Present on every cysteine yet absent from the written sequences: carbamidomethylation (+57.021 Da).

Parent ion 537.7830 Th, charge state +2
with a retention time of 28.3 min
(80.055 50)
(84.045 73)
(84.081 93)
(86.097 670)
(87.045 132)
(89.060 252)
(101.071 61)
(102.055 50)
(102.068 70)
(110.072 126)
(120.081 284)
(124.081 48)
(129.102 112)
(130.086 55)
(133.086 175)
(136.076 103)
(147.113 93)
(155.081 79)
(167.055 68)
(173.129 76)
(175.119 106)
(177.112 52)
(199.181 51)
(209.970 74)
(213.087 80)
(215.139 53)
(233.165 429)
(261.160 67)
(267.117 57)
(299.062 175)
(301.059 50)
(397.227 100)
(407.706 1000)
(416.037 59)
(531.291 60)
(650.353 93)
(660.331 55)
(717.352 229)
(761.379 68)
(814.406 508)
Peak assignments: y7++ at 407.71; Imm-L/I at 86.10; y7 at 814.41; a2 at 233.17; Imm-F at 120.08; y6 at 717.35; y1 at 175.12; b4-H2O at 397.23; int PG at 155.08; Imm-E-H2O at 84.05; b2 at 261.16; Imm-Q at 101.07; y4 at 531.29; y5 at 660.33; Imm-E at 102.06
Candidate sequences:
#1 FIPGEQVER - almost certain
PTMs: none
Elemental formula: C48H75N13O15
Precursor mass error: +0.8 ppm
From protein: DNA-directed RNA polymerase subunit beta' (rpoC, Q0K607)
Position in protein: 1280-1288
Measured neutral mass: 1073.551 Da

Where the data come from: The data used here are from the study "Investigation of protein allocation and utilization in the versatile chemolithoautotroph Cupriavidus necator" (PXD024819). The sample is from Cupriavidus necator H16. Recorded for this sample: strain: H16 (DSM 428); genome: GCA_000009285.2; material: whole cells; setting: chemostat steady state; medium: minimal medium, ammonium limitation (fructose carbon source); dilution rate: 0.25 per hour. Digest: trypsin. Fragment spectra were generated by HCD and measured on Q Exactive HF.